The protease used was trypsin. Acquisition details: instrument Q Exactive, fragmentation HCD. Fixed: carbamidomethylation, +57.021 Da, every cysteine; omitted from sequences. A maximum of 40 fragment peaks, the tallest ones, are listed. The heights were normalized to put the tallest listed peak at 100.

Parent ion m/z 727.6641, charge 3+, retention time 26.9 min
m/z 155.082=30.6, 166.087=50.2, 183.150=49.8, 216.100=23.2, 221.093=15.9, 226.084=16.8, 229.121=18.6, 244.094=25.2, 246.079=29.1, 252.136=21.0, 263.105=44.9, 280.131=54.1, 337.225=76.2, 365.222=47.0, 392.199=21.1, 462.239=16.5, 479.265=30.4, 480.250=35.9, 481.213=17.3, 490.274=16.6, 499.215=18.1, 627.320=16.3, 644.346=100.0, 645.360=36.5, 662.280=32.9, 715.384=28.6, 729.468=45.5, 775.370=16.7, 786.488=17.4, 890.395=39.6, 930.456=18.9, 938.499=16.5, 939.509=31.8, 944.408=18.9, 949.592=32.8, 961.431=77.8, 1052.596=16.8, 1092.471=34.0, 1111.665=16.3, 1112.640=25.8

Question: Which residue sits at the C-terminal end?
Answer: Phenylalanine, symbol F.

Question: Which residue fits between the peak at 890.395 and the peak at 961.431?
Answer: With a residue mass of 71.037, alanine (A) matches the gap of 71.036.

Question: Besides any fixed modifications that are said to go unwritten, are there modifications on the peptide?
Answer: None to report.

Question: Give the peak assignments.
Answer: y1 +F at 166.087, y2 +N at 280.131, y4 +PI at 490.274, y6 +PG at 644.346, y7 +A at 715.384, b5 at 499.215, b6 +Y at 662.280, b7 +L at 775.370, b8 +D at 890.395, b9 +A at 961.431, b10 +M at 1092.471, y2-NH3 at 263.105, y6-NH3 at 627.320, b5-H2O at 481.213, b9-NH3 at 944.408, int. PG at 155.082, int. NE-CO at 216.100, int. NE-H2O at 226.084, int. LD at 229.121, int. NE at 244.094, int. PGP at 252.136, int. PGPI at 365.222, int. PGPIN at 479.265

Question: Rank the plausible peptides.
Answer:
#1 NPTDAYLDAMMNEAPGPINF | almost certain, 99%

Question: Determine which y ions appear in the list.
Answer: y1, y2, y4, y6 and y7.

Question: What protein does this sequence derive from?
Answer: Myosin regulatory light chain 12B (MYL12B, O14950), residues 64 to 83.

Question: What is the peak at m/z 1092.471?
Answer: m/z 1092.471: b10, the first 10 residues (NPTDAYLDAM), charge 1+.